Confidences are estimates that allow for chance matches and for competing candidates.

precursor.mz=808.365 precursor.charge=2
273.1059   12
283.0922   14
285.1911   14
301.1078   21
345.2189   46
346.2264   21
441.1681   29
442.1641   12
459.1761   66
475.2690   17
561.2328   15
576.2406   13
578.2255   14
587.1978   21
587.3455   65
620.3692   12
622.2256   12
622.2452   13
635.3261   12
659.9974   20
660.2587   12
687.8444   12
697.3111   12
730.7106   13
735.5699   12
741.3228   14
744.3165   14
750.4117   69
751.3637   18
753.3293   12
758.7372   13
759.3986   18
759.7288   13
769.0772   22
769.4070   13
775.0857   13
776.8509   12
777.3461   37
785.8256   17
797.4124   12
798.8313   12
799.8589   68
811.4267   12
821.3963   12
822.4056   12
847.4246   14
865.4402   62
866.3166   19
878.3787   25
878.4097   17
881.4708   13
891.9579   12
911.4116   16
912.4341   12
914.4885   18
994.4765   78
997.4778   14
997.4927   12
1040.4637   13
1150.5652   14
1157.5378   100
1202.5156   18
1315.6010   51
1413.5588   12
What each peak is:
y3: 345.2189
y5: 587.3455
y6: 750.4117
y7: 865.4402
y8: 994.4765
y9: 1157.5378
y11: 1315.6010
b2: 301.1078
b4: 459.1761
b5: 622.2452
b7: 866.3166
y7-H2O: 847.4246
b4-H2O: 441.1681
b4-NH3: 442.1641
prec-NH3++: 799.8589
Suggested sequence: (+57.02)-DQGTYEDYLEGLR
How sure: 0.65
Lower-ranked matches: D(+57.02)QGTYEDYLEGLR, probability 0.05
Localization is not certain.

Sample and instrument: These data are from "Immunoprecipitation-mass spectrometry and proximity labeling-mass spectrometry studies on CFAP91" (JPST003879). Source organism: Mus musculus. Sample details: method: nanoLC-MS/MS, timsTOF Pro. Digestion: trypsin.